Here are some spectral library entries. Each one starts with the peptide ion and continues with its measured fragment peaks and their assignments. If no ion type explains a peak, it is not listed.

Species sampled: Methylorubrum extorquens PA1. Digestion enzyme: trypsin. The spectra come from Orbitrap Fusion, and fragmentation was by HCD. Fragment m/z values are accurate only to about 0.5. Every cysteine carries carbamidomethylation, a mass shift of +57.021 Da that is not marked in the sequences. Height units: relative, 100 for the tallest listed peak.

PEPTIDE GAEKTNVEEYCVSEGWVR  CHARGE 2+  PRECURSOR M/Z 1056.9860
129.12 38 b2
175.12 41 y1
240.14 34 b3-18
386.45 19 b4
460.39 17 y3
700.68 32 b7
733.48 49 y6
812.66 16 b8-17
829.35 44 b8
928.63 31 y15^2+
940.57 17 b9-18
992.75 39 y8
1028.84 32 y17^2+
1048.30 100 p-18^2+
1155.62 47 y9
1284.83 16 y10
1413.76 57 y11
1626.97 33 y13
ID confidence: 99%